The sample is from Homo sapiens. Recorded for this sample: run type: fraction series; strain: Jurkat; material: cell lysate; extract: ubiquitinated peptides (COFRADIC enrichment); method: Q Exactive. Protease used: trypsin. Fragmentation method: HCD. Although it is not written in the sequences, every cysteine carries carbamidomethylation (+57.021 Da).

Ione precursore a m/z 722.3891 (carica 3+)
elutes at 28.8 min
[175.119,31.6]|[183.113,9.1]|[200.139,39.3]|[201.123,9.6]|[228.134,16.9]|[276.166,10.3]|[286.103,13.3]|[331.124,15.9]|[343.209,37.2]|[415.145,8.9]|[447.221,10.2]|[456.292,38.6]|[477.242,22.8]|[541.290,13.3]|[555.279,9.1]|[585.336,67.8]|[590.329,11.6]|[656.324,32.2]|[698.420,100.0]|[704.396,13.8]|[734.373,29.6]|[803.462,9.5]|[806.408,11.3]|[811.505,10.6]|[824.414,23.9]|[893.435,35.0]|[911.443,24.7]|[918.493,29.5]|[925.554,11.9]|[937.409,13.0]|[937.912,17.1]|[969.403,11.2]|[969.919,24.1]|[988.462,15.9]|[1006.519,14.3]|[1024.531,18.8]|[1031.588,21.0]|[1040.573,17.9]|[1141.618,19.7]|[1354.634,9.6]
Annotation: y1 +R (175.119); y3 +PA (343.209); y4 +L (456.292); y5 +Q[Deamidated] (585.336); y6 +L (698.420); y7 +L (811.505); y8 +N (925.554); y9 +D (1040.573); y10 +T (1141.618); b6 (656.324); b8 +PA (824.414); b9 +S (911.443); b10 +I (1024.531); b13 +TDN (1354.634); b8-H2O (806.408); b9-H2O (893.435); b10-H2O (1006.519); int. SI-H2O (183.113); int. NL-CO (200.139); int. SI (201.123); int. NL (228.134); int. TDN (331.124); int. PLTQD (555.279)
Best match: TPLTQDPASITDNLLQ[Deamidated]LPAR, 98%
Modifications: deamidation on Q16
Elemental formula: C94H157N25O33
Calculated monoisotopic mass: 2164.1376 Da
Share of listed intensity explained: 69%
Source protein: Splicing factor ESS-2 homolog (ESS2, Q96DF8)
Measured neutral mass: 2164.145 Da